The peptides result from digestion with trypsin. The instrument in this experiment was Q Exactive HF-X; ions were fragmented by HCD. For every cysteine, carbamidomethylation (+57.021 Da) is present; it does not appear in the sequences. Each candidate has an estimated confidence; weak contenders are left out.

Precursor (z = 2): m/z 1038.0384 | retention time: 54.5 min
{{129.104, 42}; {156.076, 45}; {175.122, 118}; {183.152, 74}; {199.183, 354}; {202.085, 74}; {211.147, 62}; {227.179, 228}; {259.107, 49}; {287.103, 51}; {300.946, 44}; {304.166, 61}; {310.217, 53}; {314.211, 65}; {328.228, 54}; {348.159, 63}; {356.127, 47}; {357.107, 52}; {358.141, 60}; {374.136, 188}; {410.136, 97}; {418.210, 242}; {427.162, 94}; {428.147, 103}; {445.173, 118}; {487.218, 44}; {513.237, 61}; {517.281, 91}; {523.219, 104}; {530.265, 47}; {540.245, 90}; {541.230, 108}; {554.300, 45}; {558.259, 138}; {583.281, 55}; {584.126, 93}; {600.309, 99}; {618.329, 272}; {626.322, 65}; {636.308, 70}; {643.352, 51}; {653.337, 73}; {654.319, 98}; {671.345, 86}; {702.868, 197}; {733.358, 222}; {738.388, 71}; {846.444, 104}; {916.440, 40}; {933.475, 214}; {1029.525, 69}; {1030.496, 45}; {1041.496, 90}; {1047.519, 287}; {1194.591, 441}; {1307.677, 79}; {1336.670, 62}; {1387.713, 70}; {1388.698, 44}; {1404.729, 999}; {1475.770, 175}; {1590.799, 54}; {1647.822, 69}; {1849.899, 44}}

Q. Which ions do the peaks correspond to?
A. y1 +R = 175.122; y2 +E = 304.166; y3 +N = 418.210; y4 +V = 517.281; y5 +T = 618.329; y6 +D = 733.358; y7 +L = 846.444; y8 +S = 933.475; y9 +N = 1047.519; y10 +F = 1194.591; y11 +I = 1307.677; y12 +P = 1404.729; y12(2+) = 702.868; y13 +A = 1475.770; y13(2+) = 738.388; y14 +D = 1590.799; y15 +G = 1647.822; b2 +II = 227.179; b3 +S = 314.211; b6 +NGD = 600.309; b7 +A = 671.345; y9-NH3 = 1030.496; y12-NH3 = 1387.713; b6-NH3 = 583.281; b7-H2O = 653.337; b7-NH3 = 654.319; a2 = 199.183; a7 = 643.352; prec-NH3(2+) = 1029.525; int(PI-CO) = 183.152; int(SN) = 202.085; int(PI) = 211.147; int(SNG) = 259.107; int(NGD) = 287.103; int(NGDA) = 358.141; int(SNGD) = 374.136

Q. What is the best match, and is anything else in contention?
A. IISNGDAPIFNSLDTVNER
Confidence: firm

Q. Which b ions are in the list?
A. b2, b3, b6 and b7.